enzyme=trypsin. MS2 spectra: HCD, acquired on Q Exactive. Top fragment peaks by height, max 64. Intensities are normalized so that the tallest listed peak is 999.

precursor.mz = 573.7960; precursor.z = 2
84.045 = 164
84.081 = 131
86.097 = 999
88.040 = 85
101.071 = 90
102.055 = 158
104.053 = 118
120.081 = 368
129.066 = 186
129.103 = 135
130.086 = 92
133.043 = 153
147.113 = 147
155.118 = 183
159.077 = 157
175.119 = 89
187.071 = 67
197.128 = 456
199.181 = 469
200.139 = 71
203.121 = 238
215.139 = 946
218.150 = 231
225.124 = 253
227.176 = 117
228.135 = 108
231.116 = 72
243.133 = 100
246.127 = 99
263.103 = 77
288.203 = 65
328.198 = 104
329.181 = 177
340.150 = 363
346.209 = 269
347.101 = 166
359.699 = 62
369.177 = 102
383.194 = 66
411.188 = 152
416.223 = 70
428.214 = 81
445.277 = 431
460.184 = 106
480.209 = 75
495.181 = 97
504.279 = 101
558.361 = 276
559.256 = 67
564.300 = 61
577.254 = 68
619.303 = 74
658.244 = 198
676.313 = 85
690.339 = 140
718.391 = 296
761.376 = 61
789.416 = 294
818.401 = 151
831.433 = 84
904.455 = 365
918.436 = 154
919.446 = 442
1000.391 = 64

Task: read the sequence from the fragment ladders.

The precursor has m/z 573.7960 and charge 2+, which gives a neutral mass of 1145.577 Da.

y ions: C-terminus first, starting mass water plus a proton (19.018):
y1 147.113: +128.095 = K
y2 218.150: +71.037 = A
y3 346.209: +128.059 = Q
y4 445.277: +99.068 = V
y5 558.361: +113.084 = L/I
y6 718.391: +160.030 = C(+57.02)
y? 904.455: +186.064 = a gap that fits W, or A + D, or E + G (order open)
Subtract the last y ion from the whole peptide (MH+): 242.13 = a gap that fits E + L/I, or K + N (order open)

Combined: [gap 242.13][gap 186.064]C(+57.02)LVQAK. These steps give only the mass of each gap. L stands for leucine or isoleucine, which have the same mass.

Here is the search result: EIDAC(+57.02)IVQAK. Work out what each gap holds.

242.13 = EI (calculated 242.127)
186.064 = DA (calculated 186.064)
Whole peptide: calculated 1145.575 Da, measured 1145.577.

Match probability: 99%
Interpreted peaks: 147.113 is y1 | 218.150 is y2 | 346.209 is y3 | 445.277 is y4 | 558.361 is y5 | 718.391 is y6 | 359.699 is y6 2+ | 904.455 is y8 | 243.133 is b2 | 129.103 is y1-H2O | 130.086 is y1-NH3 | 200.139 is y2-H2O | 328.198 is y3-H2O | 329.181 is y3-NH3 | 225.124 is b2-H2O | 340.150 is b3-H2O | 411.188 is b4-H2O | 102.055 is a1 | 215.139 is a2 | 159.077 is DA-CO internal | 187.071 is DA internal | 228.135 is VQ internal | 347.101 is DAC(+57.02) internal | 460.184 is IDAC(+57.02) internal | 84.045 is imm E-H2O | 84.081 is imm K-NH3 | 86.097 is imm L/I | 88.040 is imm D | 101.071 is imm Q | 133.043 is imm C(cam)